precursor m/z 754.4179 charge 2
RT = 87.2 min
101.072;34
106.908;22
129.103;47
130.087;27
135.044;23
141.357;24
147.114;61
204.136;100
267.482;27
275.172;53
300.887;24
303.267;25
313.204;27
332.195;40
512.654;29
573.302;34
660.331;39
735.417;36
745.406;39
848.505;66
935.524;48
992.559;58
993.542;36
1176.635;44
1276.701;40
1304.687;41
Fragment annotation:
147.114,y1 +K
204.136,y2 +G
275.172,y3 +A
332.195,y4 +G
573.302,y7 +GPS
660.331,y8 +S
735.417,b7
848.505,b8 +L
935.524,b9 +S
992.559,b10 +G
1176.635,b12 +PS
1304.687,b14 +GA
129.103,y1-H2O
130.087,y1-NH3
1276.701,a14
745.406,precursor-H2O^2+
Interpretation: (ac)-SGPRPVVLSGPSGAGK
ID confidence: 0.99
Alternative assignments: none close
Bond coverage: 8 of 15 | Residues whose order the peaks leave open: S1-V7, P11-S12

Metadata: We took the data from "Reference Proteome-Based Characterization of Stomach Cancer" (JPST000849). Derived from Homo sapiens. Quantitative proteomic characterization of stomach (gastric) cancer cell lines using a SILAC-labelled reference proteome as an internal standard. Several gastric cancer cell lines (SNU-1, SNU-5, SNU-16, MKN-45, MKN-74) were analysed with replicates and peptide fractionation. Experimental condition: strain: MKN-74; material: cells; health: stomach cancer; fraction: fraction 7. Peptides were generated by digestion with trypsin. Instrument: Q Exactive; fragmentation: HCD.